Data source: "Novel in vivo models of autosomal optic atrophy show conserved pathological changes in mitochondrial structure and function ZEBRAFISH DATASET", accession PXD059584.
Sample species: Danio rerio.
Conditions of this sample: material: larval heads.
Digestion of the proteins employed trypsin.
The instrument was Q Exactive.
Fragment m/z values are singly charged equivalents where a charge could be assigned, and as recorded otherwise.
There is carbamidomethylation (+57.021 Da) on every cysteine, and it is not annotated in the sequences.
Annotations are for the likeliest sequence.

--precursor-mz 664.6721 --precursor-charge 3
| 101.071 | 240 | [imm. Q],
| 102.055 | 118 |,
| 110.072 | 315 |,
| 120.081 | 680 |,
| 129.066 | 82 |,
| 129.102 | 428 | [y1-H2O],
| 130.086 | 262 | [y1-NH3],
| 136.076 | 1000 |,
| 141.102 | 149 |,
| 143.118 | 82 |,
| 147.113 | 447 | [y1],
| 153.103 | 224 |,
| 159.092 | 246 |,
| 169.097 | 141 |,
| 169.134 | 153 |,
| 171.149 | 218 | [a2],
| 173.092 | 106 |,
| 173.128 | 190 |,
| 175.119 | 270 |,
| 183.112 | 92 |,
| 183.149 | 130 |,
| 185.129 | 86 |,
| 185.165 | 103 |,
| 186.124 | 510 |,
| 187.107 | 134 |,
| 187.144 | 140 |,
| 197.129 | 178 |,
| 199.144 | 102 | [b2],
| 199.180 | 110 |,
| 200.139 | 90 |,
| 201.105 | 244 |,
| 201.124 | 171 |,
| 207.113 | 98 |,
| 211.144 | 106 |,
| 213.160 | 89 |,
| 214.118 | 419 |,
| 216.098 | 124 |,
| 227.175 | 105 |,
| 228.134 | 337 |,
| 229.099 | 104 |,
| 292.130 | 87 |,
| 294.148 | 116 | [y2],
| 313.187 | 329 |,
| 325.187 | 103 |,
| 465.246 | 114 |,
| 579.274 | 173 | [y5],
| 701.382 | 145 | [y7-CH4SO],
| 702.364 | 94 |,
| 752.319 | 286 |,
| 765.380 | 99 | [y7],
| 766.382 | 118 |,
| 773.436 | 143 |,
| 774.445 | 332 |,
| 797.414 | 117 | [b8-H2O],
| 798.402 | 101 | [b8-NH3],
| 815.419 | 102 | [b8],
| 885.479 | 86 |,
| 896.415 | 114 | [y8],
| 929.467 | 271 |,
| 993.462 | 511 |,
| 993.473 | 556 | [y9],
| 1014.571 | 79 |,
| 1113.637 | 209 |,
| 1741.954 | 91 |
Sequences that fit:
  VVSQNSSLLAPMSVDAVM[+15.9949]K (probable)
Modifications: oxidation on M18
Elemental formula: C84H146N22O29S2
Calculated monoisotopic mass: 1991.0067 Da
Mass error: -6.2 ppm
Matched intensity: 24%
Bonds covered: 8 of 18
Protein: T-complex protein 1 subunit delta (cct4, Q6PH46)
Organism: Danio rerio
Residues the ladder does not order: S3-L8, L9-A10, S13-V14, D15-V17